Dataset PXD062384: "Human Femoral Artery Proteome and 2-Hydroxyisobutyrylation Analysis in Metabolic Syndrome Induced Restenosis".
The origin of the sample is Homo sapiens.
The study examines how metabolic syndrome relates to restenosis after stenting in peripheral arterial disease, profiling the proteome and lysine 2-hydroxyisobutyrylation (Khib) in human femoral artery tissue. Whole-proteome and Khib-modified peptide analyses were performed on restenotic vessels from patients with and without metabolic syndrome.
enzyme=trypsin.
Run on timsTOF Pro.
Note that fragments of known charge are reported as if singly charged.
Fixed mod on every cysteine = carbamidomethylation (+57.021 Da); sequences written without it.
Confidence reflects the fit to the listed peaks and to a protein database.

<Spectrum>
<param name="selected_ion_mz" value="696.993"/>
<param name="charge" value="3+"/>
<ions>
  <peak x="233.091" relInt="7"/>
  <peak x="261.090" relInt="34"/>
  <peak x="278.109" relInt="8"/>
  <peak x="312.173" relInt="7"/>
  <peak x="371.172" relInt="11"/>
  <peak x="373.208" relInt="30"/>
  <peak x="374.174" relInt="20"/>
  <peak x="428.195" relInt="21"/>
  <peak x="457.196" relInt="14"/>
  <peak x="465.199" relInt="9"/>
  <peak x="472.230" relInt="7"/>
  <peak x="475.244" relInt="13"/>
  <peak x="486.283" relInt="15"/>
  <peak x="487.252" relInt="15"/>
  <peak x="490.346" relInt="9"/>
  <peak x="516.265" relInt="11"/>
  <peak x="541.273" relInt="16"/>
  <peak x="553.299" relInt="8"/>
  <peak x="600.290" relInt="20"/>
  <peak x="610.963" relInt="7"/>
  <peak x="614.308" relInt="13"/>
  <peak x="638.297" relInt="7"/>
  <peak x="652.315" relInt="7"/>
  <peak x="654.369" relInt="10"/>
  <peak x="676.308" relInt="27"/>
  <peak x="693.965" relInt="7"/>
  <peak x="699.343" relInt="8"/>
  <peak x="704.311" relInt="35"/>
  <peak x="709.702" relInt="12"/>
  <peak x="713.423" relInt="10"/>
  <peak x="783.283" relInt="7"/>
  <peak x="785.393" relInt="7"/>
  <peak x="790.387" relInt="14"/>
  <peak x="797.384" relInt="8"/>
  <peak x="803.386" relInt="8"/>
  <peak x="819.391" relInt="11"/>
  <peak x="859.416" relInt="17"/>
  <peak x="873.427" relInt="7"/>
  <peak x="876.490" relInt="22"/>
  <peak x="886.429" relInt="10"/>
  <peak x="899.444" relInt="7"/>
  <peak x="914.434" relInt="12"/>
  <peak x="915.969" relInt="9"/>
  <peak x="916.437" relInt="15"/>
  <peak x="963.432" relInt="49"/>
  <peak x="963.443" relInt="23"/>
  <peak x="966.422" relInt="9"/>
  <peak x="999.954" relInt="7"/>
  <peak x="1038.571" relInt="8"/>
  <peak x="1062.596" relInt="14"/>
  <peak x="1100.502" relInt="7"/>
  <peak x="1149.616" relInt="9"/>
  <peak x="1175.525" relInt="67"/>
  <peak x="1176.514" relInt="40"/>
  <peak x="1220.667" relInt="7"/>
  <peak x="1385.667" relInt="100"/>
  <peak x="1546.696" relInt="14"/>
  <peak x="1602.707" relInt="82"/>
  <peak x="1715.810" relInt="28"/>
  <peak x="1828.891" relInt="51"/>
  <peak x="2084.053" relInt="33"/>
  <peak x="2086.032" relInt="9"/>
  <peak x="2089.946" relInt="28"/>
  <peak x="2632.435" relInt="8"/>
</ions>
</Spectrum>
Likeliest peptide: MEILGCPLPDPNNYYHR
Estimated probability: 99%
Other candidates: n/a
Modifications: only the fixed ones; Formula: C92H137N25O27S2; Monoisotopic mass: 2087.9557 Da; Bonds covered: 9 of 16; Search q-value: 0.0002; Source protein: Inactive carboxypeptidase-like protein X2 (CPXM2, Q8N436); Species: Homo sapiens
Marked peaks: {"y2": 312.173, "y3": 475.244, "y4": 638.297, "y7": 963.443, "y9": 1175.525, "y11": 1385.667, "y13": 1602.707, "y14": 1715.810, "y15": 1828.891, "b2": 261.090, "b3": 374.174, "b4": 487.252, "b6": 704.311, "b8": 914.434, "a2": 233.091, "internal CPL": 371.172, "internal LGCP": 428.195}